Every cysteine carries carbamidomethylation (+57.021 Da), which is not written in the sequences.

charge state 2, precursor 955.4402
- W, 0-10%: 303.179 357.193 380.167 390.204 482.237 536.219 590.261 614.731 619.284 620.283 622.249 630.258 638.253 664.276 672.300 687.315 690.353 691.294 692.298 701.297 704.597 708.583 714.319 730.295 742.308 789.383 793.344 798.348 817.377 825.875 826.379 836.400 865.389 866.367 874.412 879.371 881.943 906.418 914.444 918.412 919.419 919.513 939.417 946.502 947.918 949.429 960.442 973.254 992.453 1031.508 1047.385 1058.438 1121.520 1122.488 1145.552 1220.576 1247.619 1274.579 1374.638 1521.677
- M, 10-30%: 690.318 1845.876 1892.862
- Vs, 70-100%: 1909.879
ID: M[Oxidation]IQM[Oxidation]QTNLEVADNSGAR [0.99]
PTMs: oxidation on M1 and oxidation on M4 | Calculated mass: 1908.8670 Da | Bonds covered: 11 of 16 | Protein match: Large ribosomal subunit protein uL14 (rplN, B8H4E4) | Residues: 1-17 | Precursor neutral mass: 1908.866 Da
Peak labels: [(303.179, "y3"), (390.204, "y4"), (536.219, "b4"), (619.284, "y6"), (664.276, "b5"), (672.300, "y7-18"), (690.318, "y7"), (789.383, "y8"), (879.371, "b7"), (918.412, "y9"), (992.453, "b8"), (1031.508, "y10"), (1145.552, "y11"), (1220.576, "b10"), (1274.579, "b11-17"), (1374.638, "y13"), (1521.677, "y14"), (1909.879, "p")]

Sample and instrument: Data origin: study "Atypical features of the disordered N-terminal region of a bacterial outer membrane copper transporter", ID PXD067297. The sample comes from Caulobacter vibrioides NA1000. Sample details: strain: NA1000; medium: PYE. The proteins had been digested by trypsin. Run on timsTOF Pro.